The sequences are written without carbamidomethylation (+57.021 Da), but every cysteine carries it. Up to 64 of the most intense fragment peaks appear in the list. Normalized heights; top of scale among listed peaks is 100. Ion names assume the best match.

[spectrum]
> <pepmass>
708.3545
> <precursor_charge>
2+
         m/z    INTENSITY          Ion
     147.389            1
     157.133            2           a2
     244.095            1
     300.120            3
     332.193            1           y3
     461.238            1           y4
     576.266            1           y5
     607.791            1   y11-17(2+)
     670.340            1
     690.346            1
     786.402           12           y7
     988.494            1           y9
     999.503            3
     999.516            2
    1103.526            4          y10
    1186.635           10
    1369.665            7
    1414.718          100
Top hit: ALQDTTPIDEGQK
Est. probability: 0.99
Mods: none; Chemical formula: C59H98N16O24; Precursor error: +0.3 ppm; Order not shown by the fragments: A1-Q3, P7-I8, G11-K13

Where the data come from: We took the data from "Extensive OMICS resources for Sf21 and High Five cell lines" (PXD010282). Species listed for the study: Spodoptera frugiperda and Trichoplusia ni. Recorded for this sample: strain: High Five; material: cells; extract: tryptic peptides, high pH reversed-phase prefractionated; method: MaxQuant Andromeda peak list, HCD FTMS. Proteins were cut into peptides with trypsin. Fragment m/z values are singly charged equivalents where a charge could be assigned, and as recorded otherwise.